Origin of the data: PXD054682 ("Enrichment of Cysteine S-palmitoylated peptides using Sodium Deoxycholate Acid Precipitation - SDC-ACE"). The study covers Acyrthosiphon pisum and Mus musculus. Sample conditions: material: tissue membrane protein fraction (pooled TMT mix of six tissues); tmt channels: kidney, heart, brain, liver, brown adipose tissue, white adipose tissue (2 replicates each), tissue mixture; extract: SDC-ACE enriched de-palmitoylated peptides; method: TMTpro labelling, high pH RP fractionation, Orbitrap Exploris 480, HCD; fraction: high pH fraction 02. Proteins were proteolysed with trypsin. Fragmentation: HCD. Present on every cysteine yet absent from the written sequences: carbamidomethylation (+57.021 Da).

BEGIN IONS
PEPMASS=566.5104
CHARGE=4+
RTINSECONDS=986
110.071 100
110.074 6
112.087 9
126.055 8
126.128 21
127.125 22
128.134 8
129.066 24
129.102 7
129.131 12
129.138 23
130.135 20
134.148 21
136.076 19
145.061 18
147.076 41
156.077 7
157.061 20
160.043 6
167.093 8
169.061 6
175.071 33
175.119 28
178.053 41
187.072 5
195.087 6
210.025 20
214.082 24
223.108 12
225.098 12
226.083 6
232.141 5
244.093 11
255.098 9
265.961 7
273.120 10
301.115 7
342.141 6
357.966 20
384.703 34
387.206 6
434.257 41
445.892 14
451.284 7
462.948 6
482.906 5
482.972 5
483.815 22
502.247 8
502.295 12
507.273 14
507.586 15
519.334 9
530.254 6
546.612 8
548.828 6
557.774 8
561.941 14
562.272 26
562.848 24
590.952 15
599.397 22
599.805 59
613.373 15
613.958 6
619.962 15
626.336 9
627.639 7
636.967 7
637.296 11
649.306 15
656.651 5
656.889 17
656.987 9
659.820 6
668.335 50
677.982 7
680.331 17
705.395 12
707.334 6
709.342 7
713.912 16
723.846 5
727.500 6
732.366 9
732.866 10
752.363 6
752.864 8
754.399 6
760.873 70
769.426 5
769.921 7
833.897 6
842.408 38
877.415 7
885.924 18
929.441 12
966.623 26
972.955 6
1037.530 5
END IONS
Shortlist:
1. SSGSSSSYGQHGSGSRQSLGHGR	high, 99%
PTMs: none
Monoisotopic mass: 2262.0122 Da
Error: +0.1 ppm
Protein match: Hornerin (HRNR, Q86YZ3)
Protein's organism: Homo sapiens
Peptide ends: one end was not made by the enzyme
Stretches of unproven order: G12-R16, S18-H21
Fragment assignments:
immonium H: 110.07
y15²⁺: 760.87
y12²⁺: 599.81
y13²⁺: 668.34
a2: 147.08
y16²⁺: 842.41
b2: 175.07
y1: 175.12
y16³⁺ 13C: 562.27
b3-H2O: 214.08
b2-H2O: 157.06
immonium Y: 136.08
int(SG): 145.06
y17²⁺: 885.92
y17³⁺: 590.95
y18³⁺: 619.96
y15³⁺: 507.59
y13³⁺: 445.89
y16³⁺: 561.94
y18²⁺: 929.44
y14²⁺ 13C: 732.87
y6: 626.34
immonium R-NH3: 112.09
y14²⁺: 732.37
y15-NH3²⁺ 13C: 752.86
int(HG-CO): 167.09
y17-NH3²⁺: 877.42
y20³⁺: 677.98
b4-H2O: 301.12
y7: 754.40
y16-NH3²⁺: 833.90
y15-NH3²⁺: 752.36
y19²⁺: 972.96
int(HG): 195.09
y13-NH3²⁺: 659.82
y14-NH3²⁺: 723.85
y10-NH3: 1037.53
y2: 232.14